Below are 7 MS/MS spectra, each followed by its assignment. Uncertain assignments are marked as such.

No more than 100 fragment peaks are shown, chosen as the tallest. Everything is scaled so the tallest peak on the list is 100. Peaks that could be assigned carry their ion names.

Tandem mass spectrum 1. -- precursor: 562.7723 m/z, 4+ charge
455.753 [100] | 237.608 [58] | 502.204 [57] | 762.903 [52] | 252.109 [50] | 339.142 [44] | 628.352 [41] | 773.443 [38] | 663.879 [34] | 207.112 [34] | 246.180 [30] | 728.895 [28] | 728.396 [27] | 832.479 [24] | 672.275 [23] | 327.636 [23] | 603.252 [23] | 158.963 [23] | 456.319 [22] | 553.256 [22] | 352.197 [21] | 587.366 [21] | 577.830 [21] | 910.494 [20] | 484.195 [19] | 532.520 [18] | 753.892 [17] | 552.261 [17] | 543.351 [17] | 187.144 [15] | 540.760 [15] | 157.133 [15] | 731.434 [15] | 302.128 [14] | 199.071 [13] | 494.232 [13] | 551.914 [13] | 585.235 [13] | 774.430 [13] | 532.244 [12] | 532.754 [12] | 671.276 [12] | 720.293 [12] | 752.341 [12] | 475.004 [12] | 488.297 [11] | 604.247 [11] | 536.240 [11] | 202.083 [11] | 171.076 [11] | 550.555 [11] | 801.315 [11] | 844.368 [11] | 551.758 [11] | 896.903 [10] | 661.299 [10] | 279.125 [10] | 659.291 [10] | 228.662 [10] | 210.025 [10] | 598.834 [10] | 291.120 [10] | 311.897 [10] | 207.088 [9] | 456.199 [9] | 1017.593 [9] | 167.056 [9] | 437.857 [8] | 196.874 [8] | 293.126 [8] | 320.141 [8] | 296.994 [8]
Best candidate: unidentified

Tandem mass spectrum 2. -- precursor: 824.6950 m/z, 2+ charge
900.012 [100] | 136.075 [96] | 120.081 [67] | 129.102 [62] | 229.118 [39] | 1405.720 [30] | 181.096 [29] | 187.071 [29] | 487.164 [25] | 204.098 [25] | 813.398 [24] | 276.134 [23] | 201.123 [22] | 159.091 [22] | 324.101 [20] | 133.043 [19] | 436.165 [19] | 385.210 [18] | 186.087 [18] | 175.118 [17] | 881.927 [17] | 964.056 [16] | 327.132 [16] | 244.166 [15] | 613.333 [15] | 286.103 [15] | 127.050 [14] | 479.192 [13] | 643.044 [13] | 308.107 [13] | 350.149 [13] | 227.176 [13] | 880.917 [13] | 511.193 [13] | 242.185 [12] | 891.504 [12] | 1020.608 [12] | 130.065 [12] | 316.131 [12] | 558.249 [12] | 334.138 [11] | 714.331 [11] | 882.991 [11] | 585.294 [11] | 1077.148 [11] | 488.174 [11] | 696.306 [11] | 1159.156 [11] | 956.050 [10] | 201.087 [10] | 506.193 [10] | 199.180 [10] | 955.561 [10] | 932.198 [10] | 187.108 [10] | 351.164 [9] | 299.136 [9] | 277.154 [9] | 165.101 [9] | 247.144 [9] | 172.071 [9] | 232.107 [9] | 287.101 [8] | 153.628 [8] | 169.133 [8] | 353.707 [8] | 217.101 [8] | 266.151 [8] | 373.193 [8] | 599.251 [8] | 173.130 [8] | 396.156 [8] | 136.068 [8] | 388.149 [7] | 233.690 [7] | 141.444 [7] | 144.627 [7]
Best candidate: no confident match

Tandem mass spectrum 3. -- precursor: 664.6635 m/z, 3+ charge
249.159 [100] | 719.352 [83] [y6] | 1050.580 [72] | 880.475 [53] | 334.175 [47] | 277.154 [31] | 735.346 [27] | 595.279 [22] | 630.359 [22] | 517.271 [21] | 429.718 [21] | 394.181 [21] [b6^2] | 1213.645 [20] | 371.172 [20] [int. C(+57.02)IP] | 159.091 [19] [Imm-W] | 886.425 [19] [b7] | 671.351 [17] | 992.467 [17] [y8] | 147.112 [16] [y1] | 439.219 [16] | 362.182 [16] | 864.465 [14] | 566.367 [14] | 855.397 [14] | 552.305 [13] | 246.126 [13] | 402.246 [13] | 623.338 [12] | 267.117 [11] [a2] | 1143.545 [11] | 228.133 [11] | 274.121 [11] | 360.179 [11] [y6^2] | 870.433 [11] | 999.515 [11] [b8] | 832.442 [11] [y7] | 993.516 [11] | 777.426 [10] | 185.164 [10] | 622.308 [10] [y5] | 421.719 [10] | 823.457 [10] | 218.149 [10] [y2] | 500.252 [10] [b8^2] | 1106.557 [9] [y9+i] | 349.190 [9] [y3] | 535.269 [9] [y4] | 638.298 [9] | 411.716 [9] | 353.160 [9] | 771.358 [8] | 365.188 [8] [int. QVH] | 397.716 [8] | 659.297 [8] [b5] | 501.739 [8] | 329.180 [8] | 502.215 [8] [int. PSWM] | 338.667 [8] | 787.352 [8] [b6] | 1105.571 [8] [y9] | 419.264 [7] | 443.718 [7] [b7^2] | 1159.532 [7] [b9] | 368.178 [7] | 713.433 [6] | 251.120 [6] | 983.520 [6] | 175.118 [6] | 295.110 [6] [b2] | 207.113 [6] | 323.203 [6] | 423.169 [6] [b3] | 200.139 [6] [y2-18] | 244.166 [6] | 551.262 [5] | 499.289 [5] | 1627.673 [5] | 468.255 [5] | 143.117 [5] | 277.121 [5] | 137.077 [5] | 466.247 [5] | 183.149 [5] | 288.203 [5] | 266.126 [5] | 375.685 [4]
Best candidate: M(+15.99)FQVHQVLC(+57.02)IPSWMAK picked at isotope +1 (confidence 99%)
Monoisotopic mass: 1989.9627 Da
Matched intensity: 30%

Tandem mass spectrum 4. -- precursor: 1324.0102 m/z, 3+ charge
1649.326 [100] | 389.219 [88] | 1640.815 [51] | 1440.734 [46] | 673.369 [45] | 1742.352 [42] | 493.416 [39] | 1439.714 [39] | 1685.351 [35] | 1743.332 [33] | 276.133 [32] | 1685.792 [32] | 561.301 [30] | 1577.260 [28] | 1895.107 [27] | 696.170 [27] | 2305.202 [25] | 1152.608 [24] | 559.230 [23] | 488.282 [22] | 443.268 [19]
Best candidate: unidentified

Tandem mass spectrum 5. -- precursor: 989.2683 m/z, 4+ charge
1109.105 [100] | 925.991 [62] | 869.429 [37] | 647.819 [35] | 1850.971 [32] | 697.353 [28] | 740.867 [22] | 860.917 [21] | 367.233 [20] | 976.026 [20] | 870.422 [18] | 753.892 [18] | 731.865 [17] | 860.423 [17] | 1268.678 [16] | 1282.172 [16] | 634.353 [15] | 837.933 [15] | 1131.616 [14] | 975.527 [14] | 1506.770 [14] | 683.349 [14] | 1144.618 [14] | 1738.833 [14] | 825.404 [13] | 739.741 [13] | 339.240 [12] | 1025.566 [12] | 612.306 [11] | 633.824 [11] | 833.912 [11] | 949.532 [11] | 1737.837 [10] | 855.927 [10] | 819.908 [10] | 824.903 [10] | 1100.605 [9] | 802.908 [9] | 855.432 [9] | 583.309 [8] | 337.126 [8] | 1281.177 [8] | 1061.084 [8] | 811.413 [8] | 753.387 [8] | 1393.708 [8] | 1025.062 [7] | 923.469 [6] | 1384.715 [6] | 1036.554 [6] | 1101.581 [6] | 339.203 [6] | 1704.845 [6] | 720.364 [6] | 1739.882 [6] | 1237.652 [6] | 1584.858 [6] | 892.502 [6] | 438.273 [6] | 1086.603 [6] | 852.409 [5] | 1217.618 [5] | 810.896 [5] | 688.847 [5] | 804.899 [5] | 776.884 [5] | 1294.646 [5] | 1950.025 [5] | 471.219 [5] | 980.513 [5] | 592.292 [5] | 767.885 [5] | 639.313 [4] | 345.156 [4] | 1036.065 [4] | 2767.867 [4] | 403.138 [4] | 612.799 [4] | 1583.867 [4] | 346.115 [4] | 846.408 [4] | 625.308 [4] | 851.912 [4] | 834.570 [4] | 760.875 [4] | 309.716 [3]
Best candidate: not identified

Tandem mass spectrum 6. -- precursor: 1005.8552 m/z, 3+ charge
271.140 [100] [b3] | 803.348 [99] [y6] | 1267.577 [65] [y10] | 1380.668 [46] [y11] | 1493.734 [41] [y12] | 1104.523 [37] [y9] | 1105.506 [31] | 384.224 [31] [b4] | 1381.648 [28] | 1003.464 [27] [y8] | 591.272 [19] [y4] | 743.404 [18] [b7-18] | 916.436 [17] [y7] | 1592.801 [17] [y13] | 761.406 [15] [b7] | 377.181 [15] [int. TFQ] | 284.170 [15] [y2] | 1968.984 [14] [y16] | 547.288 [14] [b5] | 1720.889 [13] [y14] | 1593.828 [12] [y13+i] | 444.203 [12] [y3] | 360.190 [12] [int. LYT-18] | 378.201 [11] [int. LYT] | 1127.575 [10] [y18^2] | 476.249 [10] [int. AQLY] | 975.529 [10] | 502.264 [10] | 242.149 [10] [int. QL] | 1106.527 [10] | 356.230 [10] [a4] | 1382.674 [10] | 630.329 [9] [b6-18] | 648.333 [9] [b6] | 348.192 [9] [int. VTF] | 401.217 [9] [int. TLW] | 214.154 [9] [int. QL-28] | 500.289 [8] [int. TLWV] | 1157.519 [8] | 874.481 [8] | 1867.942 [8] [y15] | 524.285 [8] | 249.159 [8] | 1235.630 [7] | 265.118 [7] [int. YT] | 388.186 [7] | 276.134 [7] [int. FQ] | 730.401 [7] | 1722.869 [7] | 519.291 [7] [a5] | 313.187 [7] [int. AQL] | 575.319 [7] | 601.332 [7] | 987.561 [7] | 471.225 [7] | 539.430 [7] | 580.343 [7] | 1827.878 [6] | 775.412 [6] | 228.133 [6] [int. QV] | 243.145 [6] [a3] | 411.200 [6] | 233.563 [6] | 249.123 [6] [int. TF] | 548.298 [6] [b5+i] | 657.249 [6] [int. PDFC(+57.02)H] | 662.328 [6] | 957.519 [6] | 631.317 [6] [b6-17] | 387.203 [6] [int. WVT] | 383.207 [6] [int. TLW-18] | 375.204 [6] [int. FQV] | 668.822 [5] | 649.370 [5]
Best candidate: AAQLYTLWVTFQVLLYTSLPDFC(+57.02)HK picked at isotope +1 (confidence 99%)
Monoisotopic mass: 3013.5412 Da
Matched intensity: 77%

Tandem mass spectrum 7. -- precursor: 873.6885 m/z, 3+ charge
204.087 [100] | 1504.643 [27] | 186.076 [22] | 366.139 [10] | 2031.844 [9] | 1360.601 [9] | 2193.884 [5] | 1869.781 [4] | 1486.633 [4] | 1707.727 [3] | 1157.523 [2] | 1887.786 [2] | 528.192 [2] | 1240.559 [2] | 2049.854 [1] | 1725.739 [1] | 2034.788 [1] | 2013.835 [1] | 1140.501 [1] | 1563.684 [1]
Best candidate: unidentified

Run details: The analysed material came from Homo sapiens. Mass spectrometer used: Q Exactive.